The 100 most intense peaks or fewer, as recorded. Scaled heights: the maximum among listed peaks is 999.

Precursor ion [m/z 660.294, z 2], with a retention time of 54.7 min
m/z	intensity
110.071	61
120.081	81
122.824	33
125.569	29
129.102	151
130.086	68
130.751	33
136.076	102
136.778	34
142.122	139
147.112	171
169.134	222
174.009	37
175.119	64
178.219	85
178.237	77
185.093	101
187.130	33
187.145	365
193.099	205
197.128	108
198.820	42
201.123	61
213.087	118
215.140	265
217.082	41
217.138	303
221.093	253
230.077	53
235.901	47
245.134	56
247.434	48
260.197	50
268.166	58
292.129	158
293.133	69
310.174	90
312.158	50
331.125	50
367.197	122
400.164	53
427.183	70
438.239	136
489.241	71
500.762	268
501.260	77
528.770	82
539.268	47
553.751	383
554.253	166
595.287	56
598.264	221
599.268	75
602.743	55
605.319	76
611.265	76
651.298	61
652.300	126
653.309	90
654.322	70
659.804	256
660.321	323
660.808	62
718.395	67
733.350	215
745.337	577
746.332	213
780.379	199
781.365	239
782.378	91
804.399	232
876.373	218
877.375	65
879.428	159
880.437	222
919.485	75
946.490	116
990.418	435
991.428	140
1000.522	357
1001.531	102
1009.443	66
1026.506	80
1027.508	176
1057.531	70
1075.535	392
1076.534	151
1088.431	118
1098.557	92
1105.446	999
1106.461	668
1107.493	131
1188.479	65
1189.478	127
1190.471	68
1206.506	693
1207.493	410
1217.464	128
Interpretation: ITDNMFC[+57.0215]AGYK (prob. 99%)
PTMs: carbamidomethylation on C7 | Elemental formula: C57H86N14O18S2 | Calculated mass: 1318.5686 Da | Share of listed intensity explained: 42% | Bond coverage: 10 of 10 | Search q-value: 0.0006 | Source protein: Prothrombin (F2, P00735) | Protein's organism: Bos taurus | Measured neutral mass: 1318.573 Da | Order not fixed by the main ion series: none
Matched peaks: 147.112: y1; 310.174: y2; 367.197: y3; 438.239: y4; 598.264: y5; 745.337: y6; 876.373: y7; 990.418: y8; 1105.446: y9; 1206.506: y10; 215.140: b2; 129.102: y1-H2O; 130.086: y1-NH3; 1088.431: y9-NH3; 1188.479: y10-H2O; 1189.478: y10-NH3; 197.128: b2-H2O; 312.158: b3-H2O; 427.183: b4-NH3; 187.145: a2; 651.298: parent-H2O++; 193.099: GY-CO internal; 217.082: TD internal; 221.093: GY internal; 230.077: DN internal; 292.129: AGY internal; 331.125: TDN internal; 120.081: imm. F; 136.076: imm. Y; 293.133: AGY internal 13C; 599.268: y5 13C; 877.375: y7 13C; 991.428: y8 13C

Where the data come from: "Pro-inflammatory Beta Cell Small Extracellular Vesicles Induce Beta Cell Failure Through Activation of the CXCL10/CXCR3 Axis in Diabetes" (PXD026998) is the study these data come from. Taxon: Mus musculus. Sample conditions: strain: MIN6; material: small extracellular vesicles from beta cells. The protein sample was treated with trypsin for digestion. Recorded with HCD fragmentation (instrument: Orbitrap Fusion Lumos).